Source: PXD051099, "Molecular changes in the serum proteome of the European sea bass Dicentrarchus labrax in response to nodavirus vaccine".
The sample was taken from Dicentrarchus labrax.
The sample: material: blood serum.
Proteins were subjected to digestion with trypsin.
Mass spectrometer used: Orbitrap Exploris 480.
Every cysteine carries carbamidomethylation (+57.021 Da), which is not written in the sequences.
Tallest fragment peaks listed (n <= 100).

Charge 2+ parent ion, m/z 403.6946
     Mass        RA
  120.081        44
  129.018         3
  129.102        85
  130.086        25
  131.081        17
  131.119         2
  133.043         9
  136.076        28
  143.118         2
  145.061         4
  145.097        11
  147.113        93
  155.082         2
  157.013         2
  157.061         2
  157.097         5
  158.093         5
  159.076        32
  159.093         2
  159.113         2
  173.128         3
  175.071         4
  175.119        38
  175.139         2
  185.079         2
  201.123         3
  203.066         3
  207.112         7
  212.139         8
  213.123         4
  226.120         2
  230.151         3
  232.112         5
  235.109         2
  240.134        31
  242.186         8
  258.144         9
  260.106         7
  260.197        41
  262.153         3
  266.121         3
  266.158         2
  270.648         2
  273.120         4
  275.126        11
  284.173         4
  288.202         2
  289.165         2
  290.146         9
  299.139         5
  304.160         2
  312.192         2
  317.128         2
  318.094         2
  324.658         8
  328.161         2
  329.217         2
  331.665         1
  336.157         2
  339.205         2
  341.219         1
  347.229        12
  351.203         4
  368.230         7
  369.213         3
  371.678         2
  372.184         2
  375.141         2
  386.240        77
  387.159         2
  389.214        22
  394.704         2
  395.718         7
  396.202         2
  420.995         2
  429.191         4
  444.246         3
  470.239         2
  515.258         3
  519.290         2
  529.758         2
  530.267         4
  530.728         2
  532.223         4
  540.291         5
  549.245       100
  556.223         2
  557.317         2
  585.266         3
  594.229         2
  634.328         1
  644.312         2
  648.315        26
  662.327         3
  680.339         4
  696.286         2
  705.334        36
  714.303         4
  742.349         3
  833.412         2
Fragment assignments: {"131.081": "a2", "133.043": "imm C(cam)", "158.093": "y1-NH3", "159.076": "b2", "175.119": "y1", "230.151": "a3", "240.134": "b3-H2O", "258.144": "b3", "266.121": "y4-H2O++", "273.120": "y2-NH3", "275.126": "y4++", "290.146": "y2", "317.128": "int GVC", "324.658": "y5++", "372.184": "y3-NH3", "389.214": "y3", "532.223": "y4-NH3", "549.245": "y4", "648.315": "y5", "705.334": "y6"}
Best match: TGVCVDR (99%)
Mods: only the fixed ones | Formula: C31H55N11O12S | Calculated mass: 805.3752 Da | Precursor error: -0.7 ppm | Share of listed intensity explained: 37% | Backbone bonds with an ion: 6 of 6 | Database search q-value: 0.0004 | Protein: trypsin (cfi, A0A8C4H1E1) | Organism: Dicentrarchus labrax | Neutral mass: 805.375 Da | Order not fixed by the main ion series: none